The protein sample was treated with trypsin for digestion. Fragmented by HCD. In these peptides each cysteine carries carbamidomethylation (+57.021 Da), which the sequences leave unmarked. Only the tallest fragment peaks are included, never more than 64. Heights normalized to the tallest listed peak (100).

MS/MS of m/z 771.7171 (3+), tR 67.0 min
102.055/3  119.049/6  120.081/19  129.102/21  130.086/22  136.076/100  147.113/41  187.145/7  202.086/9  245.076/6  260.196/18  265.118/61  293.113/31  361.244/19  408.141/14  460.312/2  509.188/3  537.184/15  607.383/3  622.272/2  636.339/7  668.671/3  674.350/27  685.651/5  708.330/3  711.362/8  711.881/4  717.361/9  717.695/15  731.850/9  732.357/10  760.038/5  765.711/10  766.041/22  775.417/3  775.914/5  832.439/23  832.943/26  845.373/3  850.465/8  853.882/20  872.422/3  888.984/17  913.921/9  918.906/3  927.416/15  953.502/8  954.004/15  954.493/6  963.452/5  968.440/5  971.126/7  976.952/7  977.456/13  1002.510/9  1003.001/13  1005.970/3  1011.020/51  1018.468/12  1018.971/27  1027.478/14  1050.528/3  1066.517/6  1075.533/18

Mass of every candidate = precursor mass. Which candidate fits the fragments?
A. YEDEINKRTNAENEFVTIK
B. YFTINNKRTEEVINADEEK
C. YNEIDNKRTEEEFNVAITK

A. Count the b and y ions that match: 19 for A, 2 for B and 6 for C.

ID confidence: 99%
Assigned peaks:
102.055	immonium E
120.081	immonium F
129.102	y1-H2O
130.086	y1-NH3
136.076	immonium Y
147.113	y1
245.076	int. ED
260.196	y2
265.118	a2
293.113	b2
361.244	y3
408.141	b3
460.312	y4
509.188	a4
537.184	b4
607.383	y5
674.350	y17+++
717.361	y18+++
717.695	y18+++ isotope
765.711	p-H2O+++
766.041	p-NH3+++
775.417	y13++
775.914	y13++ isotope
832.439	y14++
832.943	y14++ isotope
845.373	b14-NH3++
850.465	y7
853.882	b14++
888.984	y15++
918.906	b15-NH3++
927.416	b15++
953.502	y16++
954.004	y16++ isotope
968.440	b16-NH3++
976.952	b16++
977.456	b16++ isotope
1002.510	y17-NH3++
1011.020	y17++
1018.468	b17-H2O++
1018.971	b17-NH3++
1027.478	b17++
1075.533	y18++